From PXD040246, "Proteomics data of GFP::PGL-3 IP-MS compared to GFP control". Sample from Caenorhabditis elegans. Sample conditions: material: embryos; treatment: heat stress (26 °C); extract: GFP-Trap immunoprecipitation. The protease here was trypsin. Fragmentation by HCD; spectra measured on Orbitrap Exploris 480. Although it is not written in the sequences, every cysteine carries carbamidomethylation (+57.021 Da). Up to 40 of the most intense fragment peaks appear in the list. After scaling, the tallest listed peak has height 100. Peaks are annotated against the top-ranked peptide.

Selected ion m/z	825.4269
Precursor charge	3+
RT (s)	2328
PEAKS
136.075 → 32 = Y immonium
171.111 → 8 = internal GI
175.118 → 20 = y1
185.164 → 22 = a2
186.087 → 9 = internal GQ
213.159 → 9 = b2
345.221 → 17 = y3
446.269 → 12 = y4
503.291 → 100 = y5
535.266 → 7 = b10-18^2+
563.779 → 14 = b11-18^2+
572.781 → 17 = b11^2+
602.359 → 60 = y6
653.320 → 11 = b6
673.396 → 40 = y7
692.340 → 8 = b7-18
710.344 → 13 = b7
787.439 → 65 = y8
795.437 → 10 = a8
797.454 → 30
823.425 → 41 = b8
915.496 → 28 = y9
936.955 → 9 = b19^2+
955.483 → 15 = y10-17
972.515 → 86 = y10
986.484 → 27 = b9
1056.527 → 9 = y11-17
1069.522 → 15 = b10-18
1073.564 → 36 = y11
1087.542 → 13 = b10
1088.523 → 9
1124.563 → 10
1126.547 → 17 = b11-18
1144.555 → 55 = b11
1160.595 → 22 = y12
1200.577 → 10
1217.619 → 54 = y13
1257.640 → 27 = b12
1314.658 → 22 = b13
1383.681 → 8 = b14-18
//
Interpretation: VLSDHTGIYTGLGSTGQNAVGTGIR
Posterior probability: 0.99
Modifications: none; Elemental formula: C105H172N32O37; Monoisotopic mass: 2473.2561 Da; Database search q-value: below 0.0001; From protein: Protein meg-1 (meg-1, Q21126); Neutral mass: 2473.259 Da; Stretches of unproven order: V1-L2, S3-T6, G23-I24